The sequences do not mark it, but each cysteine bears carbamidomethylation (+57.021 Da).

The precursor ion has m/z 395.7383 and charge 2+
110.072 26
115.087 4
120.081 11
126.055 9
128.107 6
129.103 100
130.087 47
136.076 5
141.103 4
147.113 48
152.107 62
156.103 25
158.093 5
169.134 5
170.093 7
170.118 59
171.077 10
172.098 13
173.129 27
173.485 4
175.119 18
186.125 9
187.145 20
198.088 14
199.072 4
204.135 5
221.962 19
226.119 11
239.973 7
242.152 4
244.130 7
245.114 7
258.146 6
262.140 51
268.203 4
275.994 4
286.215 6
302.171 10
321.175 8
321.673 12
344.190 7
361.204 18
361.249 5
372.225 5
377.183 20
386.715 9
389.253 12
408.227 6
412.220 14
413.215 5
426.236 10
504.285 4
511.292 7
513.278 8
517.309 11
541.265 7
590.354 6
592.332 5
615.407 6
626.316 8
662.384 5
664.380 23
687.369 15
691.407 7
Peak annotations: y1 at 147.11, y2 at 361.25, y5 at 590.35, y6 at 691.41, b3 at 258.15, y1-H2O at 129.10, y1-NH3 at 130.09, b5-H2O at 412.22, a2 at 173.13
Best hit: VTGATK(+86.04)K 0.90
Modified residues: hydroxyisobutyrylation on K6
Molecular formula: C34H63N9O12
Monoisotopic mass: 789.4596 Da
Explained intensity: 28%
Bond coverage: 5 of 6
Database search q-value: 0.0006
From protein: Dihydrolipoyl dehydrogenase, mitochondrial (Dld, O08749)
Location: 278-284
Taxon: Mus musculus
Precursor neutral mass: 789.462 Da

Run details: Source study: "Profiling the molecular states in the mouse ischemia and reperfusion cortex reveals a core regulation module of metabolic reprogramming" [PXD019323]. Organism(s): Mus musculus. For digestion, trypsin was used. Fragmentation was carried out by HCD, with Q Exactive Plus as the instrument.